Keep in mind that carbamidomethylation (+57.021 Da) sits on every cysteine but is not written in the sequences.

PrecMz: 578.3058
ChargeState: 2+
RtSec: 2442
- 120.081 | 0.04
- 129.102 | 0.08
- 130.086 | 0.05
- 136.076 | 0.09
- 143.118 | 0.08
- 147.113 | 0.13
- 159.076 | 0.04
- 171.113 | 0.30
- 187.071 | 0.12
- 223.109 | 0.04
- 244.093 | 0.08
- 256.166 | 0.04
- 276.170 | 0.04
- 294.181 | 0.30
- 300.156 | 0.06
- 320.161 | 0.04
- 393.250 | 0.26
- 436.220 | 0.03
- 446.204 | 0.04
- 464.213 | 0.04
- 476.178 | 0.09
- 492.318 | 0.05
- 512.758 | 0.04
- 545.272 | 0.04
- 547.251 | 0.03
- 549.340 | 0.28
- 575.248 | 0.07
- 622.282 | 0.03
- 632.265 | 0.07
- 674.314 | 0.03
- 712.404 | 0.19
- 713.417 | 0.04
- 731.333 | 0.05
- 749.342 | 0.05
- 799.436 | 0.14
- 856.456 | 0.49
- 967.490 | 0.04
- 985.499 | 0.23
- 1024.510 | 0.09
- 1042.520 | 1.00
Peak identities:
| m/z | ion |
|---|---|
| 147.113 | y1 +K |
| 294.181 | y2 +F |
| 393.250 | y3 +V |
| 492.318 | y4 +V |
| 549.340 | y5 +G |
| 712.404 | y6 +Y |
| 799.436 | y7 +S |
| 856.456 | y8 +G |
| 985.499 | y9 +E |
| 1042.520 | y10 +G |
| 171.113 | b2 +IG |
| 300.156 | b3 +E |
| 129.102 | y1-H2O |
| 130.086 | y1-NH3 |
| 276.170 | y2-H2O |
| 967.490 | y9-H2O |
| 1024.510 | y10-H2O |
| 512.758 | y10-H2O 2+ |
| 143.118 | a2 |
| 159.076 | internal GE-CO |
| 187.071 | internal GE |
| 244.093 | internal GEG |
| 256.166 | internal GVV |
| 320.161 | internal YGV |
| 120.081 | imm F |
| 136.076 | imm Y |
Rank 1: IGEGSYGVVFK (99%)
Elemental formula: C54H82N12O16
Species: Homo sapiens
Order not shown by the fragments: none

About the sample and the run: Source species: Homo sapiens. Proteins were cut into peptides with trypsin. The fragmentation method was HCD.